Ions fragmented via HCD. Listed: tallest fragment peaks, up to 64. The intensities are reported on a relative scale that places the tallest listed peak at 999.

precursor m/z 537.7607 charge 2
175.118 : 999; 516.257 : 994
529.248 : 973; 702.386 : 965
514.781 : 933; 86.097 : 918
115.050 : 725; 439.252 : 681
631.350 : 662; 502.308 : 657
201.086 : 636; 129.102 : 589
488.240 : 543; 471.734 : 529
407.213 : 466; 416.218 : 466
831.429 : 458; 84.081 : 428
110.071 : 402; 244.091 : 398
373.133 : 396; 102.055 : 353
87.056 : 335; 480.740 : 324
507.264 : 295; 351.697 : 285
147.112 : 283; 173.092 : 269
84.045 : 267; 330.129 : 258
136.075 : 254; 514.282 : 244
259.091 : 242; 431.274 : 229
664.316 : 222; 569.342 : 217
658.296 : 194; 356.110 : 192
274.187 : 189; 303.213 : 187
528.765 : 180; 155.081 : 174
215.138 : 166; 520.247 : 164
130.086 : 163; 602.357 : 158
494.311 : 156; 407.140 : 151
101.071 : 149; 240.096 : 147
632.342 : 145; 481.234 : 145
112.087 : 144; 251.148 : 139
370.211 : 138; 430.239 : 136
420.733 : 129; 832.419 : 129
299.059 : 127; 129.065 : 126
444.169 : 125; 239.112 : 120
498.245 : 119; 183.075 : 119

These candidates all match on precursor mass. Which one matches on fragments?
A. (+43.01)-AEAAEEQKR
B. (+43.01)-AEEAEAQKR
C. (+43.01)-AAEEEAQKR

Option: B; peptide: (+43.01)-AEEAEAQKR. The b and y ion matches total 8 for A, 14 for B and 8 for C.

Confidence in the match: 0.99
Explained peaks:
84.045: immonium E-H2O
84.081: immonium K-NH3
87.056: a1
101.071: immonium Q
102.055: immonium E
112.087: immonium R-NH3
115.050: b1
173.092: int EA-CO
175.118: y1
183.075: int EA-H2O
201.086: int EA
244.091: b2
259.091: int EE
303.213: y2
330.129: int EEA
351.697: y6^2
373.133: b3
407.213: y7-H2O^2
416.218: y7^2
431.274: y3
444.169: b4
471.734: y8-H2O^2
480.740: y8^2
502.308: y4
529.248: precursor-NH3^2
631.350: y5
702.386: y6
831.429: y7